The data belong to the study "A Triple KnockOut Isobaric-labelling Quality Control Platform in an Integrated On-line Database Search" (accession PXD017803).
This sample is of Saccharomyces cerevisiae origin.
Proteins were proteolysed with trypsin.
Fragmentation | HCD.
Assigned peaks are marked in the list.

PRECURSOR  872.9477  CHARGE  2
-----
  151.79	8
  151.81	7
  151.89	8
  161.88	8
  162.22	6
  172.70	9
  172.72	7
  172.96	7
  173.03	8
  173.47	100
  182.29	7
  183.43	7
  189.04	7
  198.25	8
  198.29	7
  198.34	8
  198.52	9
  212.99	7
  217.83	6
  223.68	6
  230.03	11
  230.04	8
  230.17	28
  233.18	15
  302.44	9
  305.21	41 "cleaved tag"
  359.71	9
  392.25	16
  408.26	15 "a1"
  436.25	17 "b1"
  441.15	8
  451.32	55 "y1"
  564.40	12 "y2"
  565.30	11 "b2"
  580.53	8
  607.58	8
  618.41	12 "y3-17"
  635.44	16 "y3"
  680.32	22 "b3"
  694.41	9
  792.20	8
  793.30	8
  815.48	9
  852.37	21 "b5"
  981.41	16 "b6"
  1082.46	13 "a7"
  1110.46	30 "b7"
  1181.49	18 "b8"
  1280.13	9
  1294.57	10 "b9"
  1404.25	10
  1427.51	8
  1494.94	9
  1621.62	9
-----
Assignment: [+304.2054]-MEDGDEEALK[+304.2054], confident
Elemental formula: C59[13C]14H121N17[15N]2O27S; Calculated monoisotopic mass: 1743.8810 Da; Error: -0.1 ppm; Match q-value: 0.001; From protein: Arginine--tRNA ligase, cytoplasmic (YDR341C, Q05506); Order not fixed by the main ion series: G4-D5